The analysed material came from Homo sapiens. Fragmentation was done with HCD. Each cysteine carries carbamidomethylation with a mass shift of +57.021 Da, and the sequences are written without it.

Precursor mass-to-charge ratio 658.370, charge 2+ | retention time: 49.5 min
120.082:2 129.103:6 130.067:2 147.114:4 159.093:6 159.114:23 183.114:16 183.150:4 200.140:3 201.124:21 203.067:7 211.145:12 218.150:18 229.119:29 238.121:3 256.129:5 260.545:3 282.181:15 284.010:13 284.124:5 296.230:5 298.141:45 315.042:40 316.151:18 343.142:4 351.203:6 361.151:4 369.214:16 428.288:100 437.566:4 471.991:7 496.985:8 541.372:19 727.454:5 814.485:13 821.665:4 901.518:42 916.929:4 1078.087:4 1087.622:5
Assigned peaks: 129.103 y1-H2O; 147.114 y1; 159.093 immonium W; 183.150 int. LP-CO; 200.140 y2-H2O; 201.124 a2; 203.067 int. DS; 211.145 int. LP; 218.150 y2; 229.119 b2; 282.181 int. PLA; 298.141 b3-H2O; 316.151 b3; 343.142 int. SSW-H2O; 361.151 int. SSW; 428.288 y4; 541.372 y5; 727.454 y6; 814.485 y7; 901.518 y8; 1087.622 y10
Putative peptide: LDSVSSWLPLAK 0.99
Modifications: none
Calculated monoisotopic mass: 1314.7184 Da
Share of listed intensity explained: 69%
From protein: Alpha- and gamma-adaptin-binding protein p34 (AAGAB, Q6PD74)
Position in protein: 92-103
Stretches of unproven order: L1-D2, P9-L10